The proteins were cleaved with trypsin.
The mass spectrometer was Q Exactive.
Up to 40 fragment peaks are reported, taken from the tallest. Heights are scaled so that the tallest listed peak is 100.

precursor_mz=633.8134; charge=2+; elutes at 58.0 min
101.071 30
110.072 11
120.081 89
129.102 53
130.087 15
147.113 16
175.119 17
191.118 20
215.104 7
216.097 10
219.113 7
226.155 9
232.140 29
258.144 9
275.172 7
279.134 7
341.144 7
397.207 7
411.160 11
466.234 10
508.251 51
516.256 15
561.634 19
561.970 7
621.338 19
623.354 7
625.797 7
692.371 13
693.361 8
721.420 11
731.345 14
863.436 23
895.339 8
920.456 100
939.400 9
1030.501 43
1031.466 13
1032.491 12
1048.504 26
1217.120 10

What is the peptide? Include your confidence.
FAQGGNALFEGR - near certain, 99%

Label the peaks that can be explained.
920.456: y9; 120.081: F immonium; 508.251: y4; 1030.501: y10-H2O; 101.071: Q immonium; 232.140: y2; 863.436: y8; 191.118: a2; 621.338: y5; 175.119: y1; 692.371: y6; 219.113: b2

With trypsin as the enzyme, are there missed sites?
There are none.

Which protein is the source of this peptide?
Titin (sls, Q9I7U4), residues 98 to 109.

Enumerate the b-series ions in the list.
b2.

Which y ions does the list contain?
y1, y2, y4, y5, y6, y8 and y9.